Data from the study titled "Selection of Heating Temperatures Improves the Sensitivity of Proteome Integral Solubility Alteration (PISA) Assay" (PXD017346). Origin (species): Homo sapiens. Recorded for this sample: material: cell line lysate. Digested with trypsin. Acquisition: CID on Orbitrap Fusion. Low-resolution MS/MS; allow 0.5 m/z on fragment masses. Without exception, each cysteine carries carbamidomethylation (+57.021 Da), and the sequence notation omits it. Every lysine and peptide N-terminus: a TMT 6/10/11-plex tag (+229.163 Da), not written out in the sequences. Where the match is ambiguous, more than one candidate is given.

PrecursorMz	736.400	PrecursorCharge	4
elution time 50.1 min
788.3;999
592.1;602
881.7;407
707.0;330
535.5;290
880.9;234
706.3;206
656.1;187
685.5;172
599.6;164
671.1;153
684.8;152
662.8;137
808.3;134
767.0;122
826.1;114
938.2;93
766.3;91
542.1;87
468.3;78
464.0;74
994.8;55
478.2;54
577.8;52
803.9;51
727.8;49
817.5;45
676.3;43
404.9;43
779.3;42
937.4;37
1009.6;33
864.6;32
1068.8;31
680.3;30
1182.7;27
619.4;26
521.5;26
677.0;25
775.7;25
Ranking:
* THPDQFNLWYTLDRPPIGWK (0.99)
Modifications: only the fixed ones; Calculated mass: 2941.5645 Da; Bonds covered: 13 of 19; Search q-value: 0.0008; Source protein: NADH-cytochrome b5 reductase 2 (CYB5R2, Q6BCY4); Position in protein: 203-222; Taxon: Homo sapiens
Annotated peaks:
404.9 → b5++
464.0 → y6++
468.3 → b2
478.2 → b6++
535.5 → b7++
542.1 → y7++
592.1 → b8++
599.6 → y8++
619.4 → y3
656.1 → y9++
680.3 → b4
684.8 → b9++
706.3 → y10++
766.3 → b10++
788.3 → y11++
808.3 → b5
826.1 → y18+++
864.6 → b12-H2O++
880.9 → y12++
994.8 → y14++